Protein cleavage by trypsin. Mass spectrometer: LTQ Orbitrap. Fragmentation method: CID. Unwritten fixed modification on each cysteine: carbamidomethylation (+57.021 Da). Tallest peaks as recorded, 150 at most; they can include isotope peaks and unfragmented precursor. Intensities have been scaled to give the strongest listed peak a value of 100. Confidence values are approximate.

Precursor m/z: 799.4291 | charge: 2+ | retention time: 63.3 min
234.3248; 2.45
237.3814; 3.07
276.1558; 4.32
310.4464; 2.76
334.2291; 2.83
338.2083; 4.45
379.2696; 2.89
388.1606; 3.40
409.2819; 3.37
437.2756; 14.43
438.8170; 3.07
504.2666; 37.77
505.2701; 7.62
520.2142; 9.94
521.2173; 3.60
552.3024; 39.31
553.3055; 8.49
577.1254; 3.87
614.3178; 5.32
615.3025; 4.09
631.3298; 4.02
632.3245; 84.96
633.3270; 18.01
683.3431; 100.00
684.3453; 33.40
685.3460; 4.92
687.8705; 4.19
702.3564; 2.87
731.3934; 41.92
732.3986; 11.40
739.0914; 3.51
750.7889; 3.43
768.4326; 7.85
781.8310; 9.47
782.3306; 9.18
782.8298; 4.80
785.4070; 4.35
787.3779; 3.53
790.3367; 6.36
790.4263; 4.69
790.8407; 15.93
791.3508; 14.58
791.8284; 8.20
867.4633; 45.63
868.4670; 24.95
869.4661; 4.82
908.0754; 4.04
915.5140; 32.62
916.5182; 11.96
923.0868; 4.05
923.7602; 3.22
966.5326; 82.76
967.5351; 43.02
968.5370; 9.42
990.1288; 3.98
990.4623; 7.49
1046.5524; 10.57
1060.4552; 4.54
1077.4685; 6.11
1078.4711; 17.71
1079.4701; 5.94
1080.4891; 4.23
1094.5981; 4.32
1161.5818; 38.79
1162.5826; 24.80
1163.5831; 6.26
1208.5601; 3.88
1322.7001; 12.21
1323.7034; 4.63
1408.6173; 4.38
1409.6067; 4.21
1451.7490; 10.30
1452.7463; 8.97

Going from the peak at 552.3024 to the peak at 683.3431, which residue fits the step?
A gap of 131.0407 fits methionine (M), residue mass 131.0405.

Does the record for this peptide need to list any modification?
Yes. Reportable: cyclisation to pyroglutamate on the N-terminus.

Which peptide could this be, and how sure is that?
{"(-17.03)-QLLVDMIAVQDLEK": "99%"}

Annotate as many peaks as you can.
276.1558 [y_2], 338.2083 [b_3], 409.2819 [a_4], 437.2756 [b_4], 504.2666 [y_4], 505.2701 [y_4 M+1], 552.3024 [b_5], 553.3055 [b_5 M+1], 614.3178 [y_5-H2O], 615.3025 [y_5-NH3], 632.3245 [y_5], 633.3270 [y_5 M+1], 683.3431 [b_6], 684.3453 [b_6 M+1], 685.3460 [b_6 M+2], 731.3934 [y_6], 732.3986 [y_6 M+1], 785.4070 [y_7-NH3], 790.4263 [precursor-H2O++], 867.4633 [b_8], 868.4670 [b_8 M+1], 869.4661 [b_8 M+2], 915.5140 [y_8], 916.5182 [y_8 M+1], 966.5326 [b_9], 967.5351 [b_9 M+1], 968.5370 [b_9 M+2], 1046.5524 [y_9], 1094.5981 [b_10], 1161.5818 [y_10], 1162.5826 [y_10 M+1], 1163.5831 [y_10 M+2], 1322.7001 [b_12], 1323.7034 [b_12 M+1], 1451.7490 [b_13], 1452.7463 [b_13 M+1]